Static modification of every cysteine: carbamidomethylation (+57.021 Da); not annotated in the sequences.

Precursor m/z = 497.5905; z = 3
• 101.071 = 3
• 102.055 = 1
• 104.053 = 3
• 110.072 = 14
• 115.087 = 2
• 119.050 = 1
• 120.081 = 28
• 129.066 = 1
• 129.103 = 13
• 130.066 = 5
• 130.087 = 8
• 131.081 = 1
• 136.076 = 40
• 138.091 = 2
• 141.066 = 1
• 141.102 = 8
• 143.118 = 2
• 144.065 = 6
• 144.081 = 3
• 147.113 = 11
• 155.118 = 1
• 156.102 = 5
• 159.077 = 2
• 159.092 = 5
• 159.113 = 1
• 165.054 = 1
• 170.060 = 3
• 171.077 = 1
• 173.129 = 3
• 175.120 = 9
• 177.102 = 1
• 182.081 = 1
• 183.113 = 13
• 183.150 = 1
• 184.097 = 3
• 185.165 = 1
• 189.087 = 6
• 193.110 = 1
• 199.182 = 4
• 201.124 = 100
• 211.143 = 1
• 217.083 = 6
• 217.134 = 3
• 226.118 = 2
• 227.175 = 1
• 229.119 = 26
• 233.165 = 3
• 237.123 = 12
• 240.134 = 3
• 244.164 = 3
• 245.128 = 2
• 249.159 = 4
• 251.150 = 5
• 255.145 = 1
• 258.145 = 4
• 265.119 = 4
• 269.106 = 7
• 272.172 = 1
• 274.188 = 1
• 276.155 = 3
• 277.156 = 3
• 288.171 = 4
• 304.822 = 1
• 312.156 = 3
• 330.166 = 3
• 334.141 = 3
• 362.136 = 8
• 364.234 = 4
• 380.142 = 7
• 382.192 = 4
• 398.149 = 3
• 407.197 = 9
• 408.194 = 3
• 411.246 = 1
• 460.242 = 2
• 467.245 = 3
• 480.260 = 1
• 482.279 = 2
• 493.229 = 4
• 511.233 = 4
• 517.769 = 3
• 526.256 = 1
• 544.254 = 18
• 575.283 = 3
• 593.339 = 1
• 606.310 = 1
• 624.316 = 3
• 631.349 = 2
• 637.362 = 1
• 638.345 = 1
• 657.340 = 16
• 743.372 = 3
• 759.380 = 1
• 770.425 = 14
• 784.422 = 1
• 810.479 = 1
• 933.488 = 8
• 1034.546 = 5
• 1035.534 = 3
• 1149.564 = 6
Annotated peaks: 147.113 is y1 +K | 276.155 is y2 +E | 407.197 is y3 +M | 544.254 is y4 +H | 657.340 is y5 +L | 770.425 is y6 +L | 933.488 is y7 +Y | 467.245 is y7++ | 517.769 is y8++ +T | 1149.564 is y9 +D | 575.283 is y9++ | 229.119 is b2 +DL | 129.103 is y1-H2O | 130.087 is y1-NH3 | 258.145 is y2-H2O | 201.124 is a2 | 189.087 is int(DT-CO) | 199.182 is int(LI-CO) | 217.083 is int(DT) | 227.175 is int(LI) | 237.123 is int(TY-CO) | 249.159 is int(YL-CO) | 251.150 is int(LH) | 265.119 is int(TY) | 269.106 is int(HM) | 277.156 is int(YL) | 312.156 is int(IDT-H2O) | 330.166 is int(IDT) | 364.234 is int(LLH) | 380.142 is int(HME-H2O) | 382.192 is int(LHM) | 398.149 is int(HME) | 493.229 is int(IDTY) | 511.233 is int(LHME) | 102.055 is immonium E | 104.053 is immonium M | 110.072 is immonium H | 136.076 is immonium Y
ID: DLIDTYLLHMEK [high, 99%]
PTMs: none; Matched intensity: 67%; Bonds covered: 10 of 11; Protein: Cytochrome P450 2B6 (CYP2B6, P20813); Protein positions: 263-274; Precursor neutral mass: 1489.750 Da

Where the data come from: organism=Homo sapiens. Proteins were proteolysed with trypsin. Fragmentation by HCD.